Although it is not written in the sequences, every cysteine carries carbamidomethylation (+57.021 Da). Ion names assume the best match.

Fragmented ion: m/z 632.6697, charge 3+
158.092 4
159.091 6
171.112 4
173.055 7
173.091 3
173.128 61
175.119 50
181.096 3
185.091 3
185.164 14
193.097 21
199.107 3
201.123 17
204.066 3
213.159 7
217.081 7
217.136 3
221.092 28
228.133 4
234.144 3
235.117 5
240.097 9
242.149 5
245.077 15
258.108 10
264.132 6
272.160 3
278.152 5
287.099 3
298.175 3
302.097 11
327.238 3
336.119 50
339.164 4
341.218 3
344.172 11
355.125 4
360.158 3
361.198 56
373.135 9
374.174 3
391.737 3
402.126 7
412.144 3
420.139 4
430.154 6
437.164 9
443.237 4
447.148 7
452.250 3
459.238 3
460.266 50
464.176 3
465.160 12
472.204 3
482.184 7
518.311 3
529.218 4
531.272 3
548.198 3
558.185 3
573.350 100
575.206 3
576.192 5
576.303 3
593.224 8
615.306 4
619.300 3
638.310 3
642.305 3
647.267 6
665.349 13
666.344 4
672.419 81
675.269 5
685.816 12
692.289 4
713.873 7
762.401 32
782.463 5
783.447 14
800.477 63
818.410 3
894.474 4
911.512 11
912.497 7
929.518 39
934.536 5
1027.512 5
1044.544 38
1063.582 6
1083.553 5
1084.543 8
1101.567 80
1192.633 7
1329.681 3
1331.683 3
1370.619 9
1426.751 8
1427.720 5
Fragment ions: 175.119 (y1 +R); 934.536 (y8); 1063.582 (y9 +E); 1192.633 (y10 +E); 1329.681 (y11 +H); 665.349 (y11++); 1426.751 (y12 +P); 713.873 (y12++); 762.401 (y13++ +P); 201.123 (b2 +SI); 272.160 (b3 +A); 615.306 (b12++); 158.092 (y1-NH3); 452.250 (b5-H2O); 173.128 (a2)
Plausible peptides:
* SIATPPHEEGPIELHIR (prob. 99%)
PTMs: none
Intensity explained: 18%
Cleavages seen: 10 of 16
Source protein: Ferredoxin:Oxidoreductase FAD/NAD(P)-binding:Oxidoreductase FAD-binding region (Rmet_2861, Q1LJE2)
Protein positions: 151-167
Observed mass: 1894.987 Da

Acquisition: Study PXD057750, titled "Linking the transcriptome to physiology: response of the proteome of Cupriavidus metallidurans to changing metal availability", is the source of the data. Sample origin: Cupriavidus metallidurans CH34. Recorded for this sample: medium: Tris-buffered mineral salt medium with sodium gluconate. Enzymatic digestion was performed using trypsin. These are HCD spectra acquired on Orbitrap Exploris 480.